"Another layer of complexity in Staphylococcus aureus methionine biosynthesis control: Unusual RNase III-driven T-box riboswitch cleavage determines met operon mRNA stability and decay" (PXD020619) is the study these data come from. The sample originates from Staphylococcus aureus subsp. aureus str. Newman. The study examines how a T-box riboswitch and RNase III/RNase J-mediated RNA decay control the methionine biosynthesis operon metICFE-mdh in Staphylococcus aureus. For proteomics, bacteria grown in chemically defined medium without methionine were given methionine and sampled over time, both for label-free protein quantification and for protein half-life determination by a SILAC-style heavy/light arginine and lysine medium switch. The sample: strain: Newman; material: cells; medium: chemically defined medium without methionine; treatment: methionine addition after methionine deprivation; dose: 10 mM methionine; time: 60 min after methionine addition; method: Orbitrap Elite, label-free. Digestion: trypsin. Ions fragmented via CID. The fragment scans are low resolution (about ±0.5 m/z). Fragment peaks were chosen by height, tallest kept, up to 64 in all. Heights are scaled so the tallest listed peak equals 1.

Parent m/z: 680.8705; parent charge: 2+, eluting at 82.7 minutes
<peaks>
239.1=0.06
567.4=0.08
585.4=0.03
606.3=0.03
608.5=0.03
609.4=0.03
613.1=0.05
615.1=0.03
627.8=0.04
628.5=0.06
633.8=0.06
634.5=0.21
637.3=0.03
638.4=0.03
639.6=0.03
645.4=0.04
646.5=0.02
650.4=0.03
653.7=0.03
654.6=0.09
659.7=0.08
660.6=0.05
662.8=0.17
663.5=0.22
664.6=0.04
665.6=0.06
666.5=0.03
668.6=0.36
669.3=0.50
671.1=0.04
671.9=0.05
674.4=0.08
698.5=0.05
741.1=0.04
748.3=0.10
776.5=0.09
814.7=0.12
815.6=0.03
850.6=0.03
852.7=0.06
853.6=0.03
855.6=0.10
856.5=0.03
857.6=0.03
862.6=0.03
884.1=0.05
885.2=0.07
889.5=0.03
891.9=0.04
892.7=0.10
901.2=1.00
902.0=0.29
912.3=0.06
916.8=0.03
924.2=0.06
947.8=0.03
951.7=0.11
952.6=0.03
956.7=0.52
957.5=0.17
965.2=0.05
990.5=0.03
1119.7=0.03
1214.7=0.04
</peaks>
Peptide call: (cam)-ALETLLGTDSGVK - 40% / another sequence or form - 60%
Precursor neutral mass: 1359.726 Da
Assignments:
  606.3 y6
  663.5 y7
  776.5 y8
  889.5 y9
  990.5 y10
  1119.7 y11
  585.4 b5
  698.5 b6
  645.4 y7-H2O
  567.4 b5-H2O
  671.9 parent-H2O++
  664.6 y7 13C